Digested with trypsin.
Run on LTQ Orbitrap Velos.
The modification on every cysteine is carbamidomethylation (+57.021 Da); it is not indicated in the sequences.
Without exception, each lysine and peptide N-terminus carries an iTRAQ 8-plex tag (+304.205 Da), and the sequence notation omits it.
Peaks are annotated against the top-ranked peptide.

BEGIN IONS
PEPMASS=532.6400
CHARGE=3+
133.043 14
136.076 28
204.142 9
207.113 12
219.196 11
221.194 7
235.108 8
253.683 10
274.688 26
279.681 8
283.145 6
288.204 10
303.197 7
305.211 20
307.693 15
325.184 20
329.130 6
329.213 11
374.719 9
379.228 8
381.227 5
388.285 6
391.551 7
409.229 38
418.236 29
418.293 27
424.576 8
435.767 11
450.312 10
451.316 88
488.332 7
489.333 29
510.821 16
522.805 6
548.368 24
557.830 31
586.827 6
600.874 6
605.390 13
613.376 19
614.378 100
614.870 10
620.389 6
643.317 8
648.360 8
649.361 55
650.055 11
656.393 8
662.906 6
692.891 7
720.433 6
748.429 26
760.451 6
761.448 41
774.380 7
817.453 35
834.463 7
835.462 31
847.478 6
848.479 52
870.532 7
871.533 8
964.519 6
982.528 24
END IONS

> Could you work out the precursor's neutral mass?
That works out to 1594.898 Da: (m/z − 1.00728) × 3.

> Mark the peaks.
451.316 [y1 +K], 614.378 [y2 +Y], 307.693 [y2^2+], 761.448 [y3 +F], 381.227 [y3^2+], 848.479 [y4 +S], 418.293 [b1 +L], 489.333 [b2 +A], 649.361 [b3 +C], 748.429 [b4 +V], 835.462 [b5 +S], 982.528 [b6 +F], 817.453 [b5-H2O], 964.519 [b6-H2O], 720.433 [a4], 207.113 [int SF-CO], 235.108 [int SF], 133.043 [C(cam) immonium], 136.076 [Y immonium], 305.211 [tag ion]

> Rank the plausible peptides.
LACVSFYK
Probability correct: 99%
Could also be: none

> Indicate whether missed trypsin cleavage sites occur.
No site was missed.

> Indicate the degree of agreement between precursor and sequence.
Calculated m/z 532.6407 implies an error of -1.3 ppm.